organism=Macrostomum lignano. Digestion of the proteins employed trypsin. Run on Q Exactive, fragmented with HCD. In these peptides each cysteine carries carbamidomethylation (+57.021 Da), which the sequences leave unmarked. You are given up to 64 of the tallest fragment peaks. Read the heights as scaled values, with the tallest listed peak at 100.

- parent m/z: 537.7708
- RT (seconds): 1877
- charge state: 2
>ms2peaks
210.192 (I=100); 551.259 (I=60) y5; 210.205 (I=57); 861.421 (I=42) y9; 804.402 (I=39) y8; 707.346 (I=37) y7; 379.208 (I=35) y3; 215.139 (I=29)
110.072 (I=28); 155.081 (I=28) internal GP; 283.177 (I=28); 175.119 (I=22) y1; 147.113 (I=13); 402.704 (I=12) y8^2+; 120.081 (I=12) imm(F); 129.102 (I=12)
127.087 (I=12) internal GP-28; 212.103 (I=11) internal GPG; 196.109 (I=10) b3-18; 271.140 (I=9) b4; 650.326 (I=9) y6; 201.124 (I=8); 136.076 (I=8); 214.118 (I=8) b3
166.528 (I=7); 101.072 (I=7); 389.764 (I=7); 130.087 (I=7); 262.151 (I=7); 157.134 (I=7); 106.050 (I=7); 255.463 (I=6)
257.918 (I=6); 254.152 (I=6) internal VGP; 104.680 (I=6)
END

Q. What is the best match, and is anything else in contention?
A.
- GGVGPGVGDGFR: 0.99

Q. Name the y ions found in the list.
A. y1, y3, y5, y6, y7, y8 and y9.